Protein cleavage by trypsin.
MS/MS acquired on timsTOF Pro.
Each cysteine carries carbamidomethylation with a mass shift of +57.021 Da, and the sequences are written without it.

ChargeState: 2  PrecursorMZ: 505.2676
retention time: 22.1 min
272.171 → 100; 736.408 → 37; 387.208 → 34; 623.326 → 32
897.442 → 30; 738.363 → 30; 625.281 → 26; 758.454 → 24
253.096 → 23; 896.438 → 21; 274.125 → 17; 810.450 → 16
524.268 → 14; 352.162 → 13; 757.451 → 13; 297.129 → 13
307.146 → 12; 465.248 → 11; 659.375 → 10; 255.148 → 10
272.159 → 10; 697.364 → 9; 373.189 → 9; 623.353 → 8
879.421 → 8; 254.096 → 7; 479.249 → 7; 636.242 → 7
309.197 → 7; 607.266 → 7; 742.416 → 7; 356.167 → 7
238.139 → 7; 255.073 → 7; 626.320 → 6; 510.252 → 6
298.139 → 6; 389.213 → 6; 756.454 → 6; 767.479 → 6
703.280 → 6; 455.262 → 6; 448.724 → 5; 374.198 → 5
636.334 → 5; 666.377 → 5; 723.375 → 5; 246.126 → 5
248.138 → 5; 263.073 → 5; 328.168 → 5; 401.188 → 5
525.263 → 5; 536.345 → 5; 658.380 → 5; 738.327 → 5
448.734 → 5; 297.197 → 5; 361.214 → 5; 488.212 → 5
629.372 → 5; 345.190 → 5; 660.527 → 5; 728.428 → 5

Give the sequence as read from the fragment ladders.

Precursor neutral mass is 1008.521 Da (m/z 505.2676, charge state 2+).

y series, C-terminal residue first, counted from water plus a proton (19.018):
y2 272.171: +253.153 = maybe P + R; order not shown
y4 524.268: +252.097 = maybe D + H; order not shown
y6 736.408: +212.140 = maybe L/I + V; order not shown
y7 896.438: +160.030 = C(+57.02)
Difference between MH+ and the last y ion: 113.09 = L/I

From the N-terminus, the b series, with one proton (1.007) as its origin:
b2 274.125: +273.118 = maybe C(+57.02) + L/I, or S + W; order not shown
b3 387.208: +113.083 = L/I
b5 623.326: +236.118 = maybe H + V; order not shown
b6 738.363: +115.037 = D
Delta (MH+ - H2O - last b): 253.15 = maybe P + R; order not shown

b 387.208 plus y 524.268 differs from the neutral mass plus two protons by 99.06 = V
b 623.326 plus y 524.268 differs from the neutral mass plus two protons by 137.06 = H

Reading, N- to C-terminus: LCLVHD(253.153 Da) (unresolved stretches are given as masses). L is written for L/I.

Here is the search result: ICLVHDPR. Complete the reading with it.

PR accounts for the 253.153 gap (calc. 253.154).
Calculated mass 1008.517 Da; observed 1008.521 Da.

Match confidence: 99%
Annotation:
272.171	y2
524.268	y4
736.408	y6
896.438	y7
448.724	y7^2
274.125	b2
387.208	b3
623.326	b5
738.363	b6
255.148	y2-17
879.421	y7-17
246.126	a2
352.162	internal VHD
373.189	internal CLV
465.248	internal LVHD
510.252	internal CLVH